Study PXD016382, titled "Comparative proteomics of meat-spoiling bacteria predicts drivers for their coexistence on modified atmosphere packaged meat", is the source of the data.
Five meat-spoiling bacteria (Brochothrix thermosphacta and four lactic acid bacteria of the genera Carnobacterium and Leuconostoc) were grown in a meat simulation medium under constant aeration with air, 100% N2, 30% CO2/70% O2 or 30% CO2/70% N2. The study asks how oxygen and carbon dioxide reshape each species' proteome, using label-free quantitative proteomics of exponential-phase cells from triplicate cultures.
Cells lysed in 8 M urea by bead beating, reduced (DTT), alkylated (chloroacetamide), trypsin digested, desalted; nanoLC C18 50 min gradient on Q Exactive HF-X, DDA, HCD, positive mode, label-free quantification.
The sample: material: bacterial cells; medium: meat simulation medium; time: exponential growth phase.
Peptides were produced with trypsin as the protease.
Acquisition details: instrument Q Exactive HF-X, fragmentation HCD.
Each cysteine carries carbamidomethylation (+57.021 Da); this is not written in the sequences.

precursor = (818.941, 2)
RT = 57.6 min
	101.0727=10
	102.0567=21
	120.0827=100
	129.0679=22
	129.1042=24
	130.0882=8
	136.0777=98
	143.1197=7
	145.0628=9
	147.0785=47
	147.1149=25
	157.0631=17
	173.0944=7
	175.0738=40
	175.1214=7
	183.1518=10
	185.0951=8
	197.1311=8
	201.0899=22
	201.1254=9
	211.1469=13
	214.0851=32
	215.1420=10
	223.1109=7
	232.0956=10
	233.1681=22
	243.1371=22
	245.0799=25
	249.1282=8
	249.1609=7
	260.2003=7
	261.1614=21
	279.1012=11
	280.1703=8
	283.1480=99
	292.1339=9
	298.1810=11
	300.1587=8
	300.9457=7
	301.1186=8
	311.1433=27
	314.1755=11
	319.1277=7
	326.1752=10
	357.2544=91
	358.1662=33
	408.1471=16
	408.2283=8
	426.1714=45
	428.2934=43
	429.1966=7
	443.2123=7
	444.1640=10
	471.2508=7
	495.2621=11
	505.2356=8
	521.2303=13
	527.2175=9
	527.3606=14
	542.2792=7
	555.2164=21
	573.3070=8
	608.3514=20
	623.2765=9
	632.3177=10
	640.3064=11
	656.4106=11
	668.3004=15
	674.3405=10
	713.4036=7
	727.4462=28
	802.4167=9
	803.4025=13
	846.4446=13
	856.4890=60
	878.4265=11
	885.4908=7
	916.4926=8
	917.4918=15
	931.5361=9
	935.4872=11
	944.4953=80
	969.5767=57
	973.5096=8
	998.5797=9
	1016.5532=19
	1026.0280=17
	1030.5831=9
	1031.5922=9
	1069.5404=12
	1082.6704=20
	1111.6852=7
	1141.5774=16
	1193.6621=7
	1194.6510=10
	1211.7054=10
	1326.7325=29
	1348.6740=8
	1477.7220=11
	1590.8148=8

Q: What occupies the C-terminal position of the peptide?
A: It is lysine (K).

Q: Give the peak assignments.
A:
120.08,F immonium
283.15,a(2)
136.08,Y immonium
357.25,y(3)
856.49,y(8)
969.58,y(9)
426.17,b(3)
428.29,y(4)
358.17,internal DEL
1326.73,y(12)
727.45,y(7)
311.14,b(2)
147.11,y(1)
245.08,internal DE
129.10,y(1)-H2O
243.14,internal EL
201.09,internal EA
102.06,E immonium
555.22,b(4)
1082.67,y(10)
408.15,internal YDE
668.30,b(5)
527.36,y(5)
521.23,internal YDEL
211.15,internal PL
656.41,y(6)
640.31,a(5)
314.18,internal IEA
279.10,internal YD
215.14,internal EL-CO
183.15,internal PL-CO
1211.71,y(11)
527.22,a(4)
130.09,y(1)-NH3
300.16,internal AEV
260.20,y(2)
173.09,internal EA-CO
471.25,internal DELI

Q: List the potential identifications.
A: FYDELIEAEVAPLK
ID confidence: almost certain, 99%
Not ruled out: none found

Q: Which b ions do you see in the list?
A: b2, b3, b4 and b5.

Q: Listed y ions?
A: y1, y2, y3, y4, y5, y6, y7, y8, y9, y10, y11 and y12.

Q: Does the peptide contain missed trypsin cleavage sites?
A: Count: 0.

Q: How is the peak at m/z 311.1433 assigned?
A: The identity of the m/z 311.1433 peak is b(2): the first 2 residues (FY), charge 1+.